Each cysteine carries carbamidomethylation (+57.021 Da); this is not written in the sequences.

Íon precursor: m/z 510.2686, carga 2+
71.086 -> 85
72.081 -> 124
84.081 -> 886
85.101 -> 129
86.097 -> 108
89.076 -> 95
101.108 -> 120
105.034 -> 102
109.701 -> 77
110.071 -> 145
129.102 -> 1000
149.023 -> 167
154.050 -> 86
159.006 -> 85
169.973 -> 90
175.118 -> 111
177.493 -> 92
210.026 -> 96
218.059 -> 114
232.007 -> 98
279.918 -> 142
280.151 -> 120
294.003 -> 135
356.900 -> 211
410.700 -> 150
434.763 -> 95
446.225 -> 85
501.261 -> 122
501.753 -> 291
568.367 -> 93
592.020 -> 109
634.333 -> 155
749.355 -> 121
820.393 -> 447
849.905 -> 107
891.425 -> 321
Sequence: KAADEAKMR [high]
PTMs: none
Calculated mass: 1018.5230 Da
Error: -0.3 ppm
Bond coverage: 5 of 8
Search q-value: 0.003
Measured neutral mass: 1018.523 Da
Residues the ladder does not order: E5-M8
Matched peaks: 175.118 = y1, 634.333 = y5, 749.355 = y6, 820.393 = y7, 410.700 = y7²⁺, 891.425 = y8, 446.225 = y8²⁺, 101.108 = a1, 501.261 = precursor-H2O²⁺, 501.753 = precursor-NH3²⁺, 84.081 = immonium K-NH3

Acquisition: Species in the dataset: Homo sapiens and Mus musculus. The sample was digested using trypsin. The instrument used was Q Exactive.